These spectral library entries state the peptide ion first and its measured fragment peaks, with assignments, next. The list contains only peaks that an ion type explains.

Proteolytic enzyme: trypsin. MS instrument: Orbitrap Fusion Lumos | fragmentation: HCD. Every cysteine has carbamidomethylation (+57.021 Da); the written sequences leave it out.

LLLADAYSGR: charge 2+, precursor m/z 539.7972
136.075: 6.12% "immonium Y"
157.133: 6.98% "int. LA-CO"
159.076: 1.42% "int. AD-CO"
175.119: 4.89% "y1"
185.128: 5.71% "int. LA"
187.071: 1.41% "int. AD"
199.180: 70.80% "a2"
227.175: 52.98% "b2"
232.141: 1.83% "y2"
298.213: 2.90% "int. LLA"
300.155: 4.04% "int. LAD"
302.149: 1.39% "y3-NH3"
319.172: 4.33% "y3"
340.259: 9.64% "b3"
371.191: 1.41% "int. LADA"
413.239: 2.36% "int. LLAD"
426.713: 2.82% "y8(2+)"
482.235: 10.96% "y4"
553.272: 27.37% "y5"
668.298: 50.63% "y6"
721.320: 1.44% "y7-H2O"
739.335: 73.10% "y7"
834.401: 2.00% "y8-H2O"
852.419: 100.00% "y8"
965.501: 11.38% "y9"
ID confidence: high, 99%